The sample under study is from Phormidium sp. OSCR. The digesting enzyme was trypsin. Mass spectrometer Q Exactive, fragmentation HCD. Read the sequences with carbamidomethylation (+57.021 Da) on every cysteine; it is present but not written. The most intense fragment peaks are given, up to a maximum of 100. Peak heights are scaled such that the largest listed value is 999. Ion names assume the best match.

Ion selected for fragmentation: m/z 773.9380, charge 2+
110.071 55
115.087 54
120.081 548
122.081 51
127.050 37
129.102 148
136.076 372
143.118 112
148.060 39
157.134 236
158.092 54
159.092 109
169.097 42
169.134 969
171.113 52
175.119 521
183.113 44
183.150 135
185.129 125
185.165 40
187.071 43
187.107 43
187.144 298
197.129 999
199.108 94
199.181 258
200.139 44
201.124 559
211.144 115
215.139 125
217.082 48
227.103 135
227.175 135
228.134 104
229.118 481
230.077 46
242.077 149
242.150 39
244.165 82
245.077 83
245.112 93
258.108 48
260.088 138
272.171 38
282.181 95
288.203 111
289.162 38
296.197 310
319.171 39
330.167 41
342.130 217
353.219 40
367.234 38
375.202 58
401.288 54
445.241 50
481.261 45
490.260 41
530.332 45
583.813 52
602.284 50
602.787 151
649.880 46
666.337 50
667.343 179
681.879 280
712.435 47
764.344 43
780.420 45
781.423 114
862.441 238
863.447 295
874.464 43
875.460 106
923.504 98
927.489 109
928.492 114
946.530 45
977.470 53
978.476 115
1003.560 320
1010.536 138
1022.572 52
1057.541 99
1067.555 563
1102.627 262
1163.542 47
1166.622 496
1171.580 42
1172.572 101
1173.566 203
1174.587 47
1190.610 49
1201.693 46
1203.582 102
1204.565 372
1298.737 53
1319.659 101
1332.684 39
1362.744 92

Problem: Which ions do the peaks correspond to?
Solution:
| m/z | ion |
|---|---|
| 175.119 | y1 +R |
| 288.203 | y2 +L |
| 401.288 | y3 +L |
| 530.332 | y4 +E |
| 923.504 | y7 +FM(ox)V |
| 1010.536 | y8 +S |
| 1067.555 | y9 +G |
| 1166.622 | y10 +V |
| 583.813 | y10²⁺ |
| 1362.744 | y12 +PV |
| 681.879 | y12²⁺ |
| 185.129 | b2 +AI |
| 282.181 | b3 +P |
| 158.092 | y1-NH3 |
| 712.435 | y6-CH4SO |
| 946.530 | y8-CH4SO |
| 1003.560 | y9-CH4SO |
| 1102.627 | y10-CH4SO |
| 1201.693 | y11-CH4SO |
| 649.880 | y12-CH4SO²⁺ |
| 157.134 | a2 |
| 296.197 | internal-PVV |
| 353.219 | internal-PVVG |
| 120.081 | imm(F) |

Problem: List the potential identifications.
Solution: AIPVVGSFM(ox)VELLR
Probability: 99%